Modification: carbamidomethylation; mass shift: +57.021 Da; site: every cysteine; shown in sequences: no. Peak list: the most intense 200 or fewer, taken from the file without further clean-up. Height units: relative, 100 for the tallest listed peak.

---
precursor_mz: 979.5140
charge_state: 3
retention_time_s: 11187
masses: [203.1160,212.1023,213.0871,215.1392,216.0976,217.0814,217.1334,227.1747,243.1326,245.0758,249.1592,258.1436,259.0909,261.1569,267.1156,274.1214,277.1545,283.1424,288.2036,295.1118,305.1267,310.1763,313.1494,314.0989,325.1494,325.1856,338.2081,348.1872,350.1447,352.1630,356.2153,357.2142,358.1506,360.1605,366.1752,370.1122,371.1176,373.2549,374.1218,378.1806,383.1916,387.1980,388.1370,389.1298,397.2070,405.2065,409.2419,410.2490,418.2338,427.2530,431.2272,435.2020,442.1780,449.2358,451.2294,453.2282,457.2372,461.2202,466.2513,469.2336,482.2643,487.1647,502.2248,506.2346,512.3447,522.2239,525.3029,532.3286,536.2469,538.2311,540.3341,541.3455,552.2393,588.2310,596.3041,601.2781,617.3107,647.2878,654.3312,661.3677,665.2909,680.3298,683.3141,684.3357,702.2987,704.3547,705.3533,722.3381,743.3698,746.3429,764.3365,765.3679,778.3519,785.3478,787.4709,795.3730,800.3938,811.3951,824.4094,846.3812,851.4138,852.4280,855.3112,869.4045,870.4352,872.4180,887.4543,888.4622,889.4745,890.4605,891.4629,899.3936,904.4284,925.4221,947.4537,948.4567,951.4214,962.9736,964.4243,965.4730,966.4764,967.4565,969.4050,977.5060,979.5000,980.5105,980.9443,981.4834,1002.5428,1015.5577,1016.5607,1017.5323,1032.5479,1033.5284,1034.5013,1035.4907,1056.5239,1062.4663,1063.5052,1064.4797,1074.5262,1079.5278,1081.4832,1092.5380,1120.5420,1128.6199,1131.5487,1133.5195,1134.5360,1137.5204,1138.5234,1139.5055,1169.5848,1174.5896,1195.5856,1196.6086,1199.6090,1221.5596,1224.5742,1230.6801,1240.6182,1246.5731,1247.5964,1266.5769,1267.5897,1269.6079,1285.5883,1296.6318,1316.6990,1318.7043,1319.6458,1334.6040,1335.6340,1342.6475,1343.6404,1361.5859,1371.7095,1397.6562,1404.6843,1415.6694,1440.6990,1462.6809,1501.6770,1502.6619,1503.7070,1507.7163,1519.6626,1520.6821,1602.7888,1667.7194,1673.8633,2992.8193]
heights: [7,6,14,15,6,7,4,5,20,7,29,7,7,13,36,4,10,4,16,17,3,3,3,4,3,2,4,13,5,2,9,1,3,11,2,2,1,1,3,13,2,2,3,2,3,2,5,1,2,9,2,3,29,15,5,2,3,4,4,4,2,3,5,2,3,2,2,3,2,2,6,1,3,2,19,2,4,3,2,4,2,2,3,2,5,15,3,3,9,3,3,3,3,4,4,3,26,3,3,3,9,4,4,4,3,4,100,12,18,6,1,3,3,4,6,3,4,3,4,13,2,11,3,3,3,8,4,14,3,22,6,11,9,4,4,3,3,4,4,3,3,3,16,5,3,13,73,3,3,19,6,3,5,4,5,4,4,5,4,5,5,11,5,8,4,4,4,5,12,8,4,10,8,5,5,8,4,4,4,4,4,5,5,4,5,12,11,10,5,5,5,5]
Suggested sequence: ELIALLHDGETAEDLSTLKPEELLMR - 90%
Bond coverage: 11 of 25
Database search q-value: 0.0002
Order not fixed by the main ion series: E1-L2, L6-A12, E13-D14, S16-L18, P20-E21, L23-R26
Matched peaks:
* 887.45 = y7
* 1015.56 = y8
* 243.13 = b2
* 215.14 = a2
* 1507.72 = b14
* 1316.70 = y11
* 888.46 = y7+i
* 427.25 = b4
* 356.22 = b3
* 1016.56 = y8+i
* 540.33 = b5
* 409.24 = b4-H2O
* 1602.79 = b15-H2O
* 1673.86 = y14
* 338.21 = b3-H2O
* 1174.59 = b11-H2O
* 661.37 = y5
* 532.33 = y4
* 870.44 = y7-NH3
* 366.18 = int. LHD
* 387.20 = y6-NH3^2
* 410.25 = b4-H2O+i

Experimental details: Sample origin: Schistosoma mansoni. Conditions of this sample: material: male posterior third (back end); time: adult, 45 days after mouse infection; sex: male. The sample was digested using trypsin.